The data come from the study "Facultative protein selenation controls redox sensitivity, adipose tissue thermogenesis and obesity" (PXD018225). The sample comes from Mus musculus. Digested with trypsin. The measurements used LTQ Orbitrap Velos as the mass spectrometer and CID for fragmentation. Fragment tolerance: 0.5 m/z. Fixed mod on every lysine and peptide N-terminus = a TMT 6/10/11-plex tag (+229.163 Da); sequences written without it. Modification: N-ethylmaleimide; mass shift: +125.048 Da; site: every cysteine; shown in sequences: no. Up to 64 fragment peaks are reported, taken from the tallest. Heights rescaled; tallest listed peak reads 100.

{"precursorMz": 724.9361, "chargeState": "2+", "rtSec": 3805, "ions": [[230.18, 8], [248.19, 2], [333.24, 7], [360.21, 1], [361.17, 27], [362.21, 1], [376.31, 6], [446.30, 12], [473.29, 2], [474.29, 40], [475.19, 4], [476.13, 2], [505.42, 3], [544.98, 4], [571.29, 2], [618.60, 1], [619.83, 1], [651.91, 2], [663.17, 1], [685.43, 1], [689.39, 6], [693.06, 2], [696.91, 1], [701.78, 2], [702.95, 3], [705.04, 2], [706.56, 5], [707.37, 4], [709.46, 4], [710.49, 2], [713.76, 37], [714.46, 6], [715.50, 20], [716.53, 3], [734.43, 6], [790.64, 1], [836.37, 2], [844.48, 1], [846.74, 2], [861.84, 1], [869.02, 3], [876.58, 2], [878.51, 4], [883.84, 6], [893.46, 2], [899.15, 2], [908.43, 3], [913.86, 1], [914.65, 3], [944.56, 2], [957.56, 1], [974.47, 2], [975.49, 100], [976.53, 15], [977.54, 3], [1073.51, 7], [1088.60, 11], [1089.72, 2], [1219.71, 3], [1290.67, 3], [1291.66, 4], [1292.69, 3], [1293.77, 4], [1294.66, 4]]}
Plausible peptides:
- MIPYPLEK	99%
Calculated mass: 1447.8515 Da
Labelled peaks:
333.24,a1
361.17,b1
362.21,b1 isotope
376.31,y1
446.30,a2
474.29,b2
475.19,b2 isotope
505.42,y2
544.98,y7++
571.29,b3
715.50,y4
716.53,y4 isotope
734.43,b4
878.51,y5
944.56,b6
975.49,y6
976.53,y6 isotope
1073.51,b7
1088.60,y7
1089.72,y7 isotope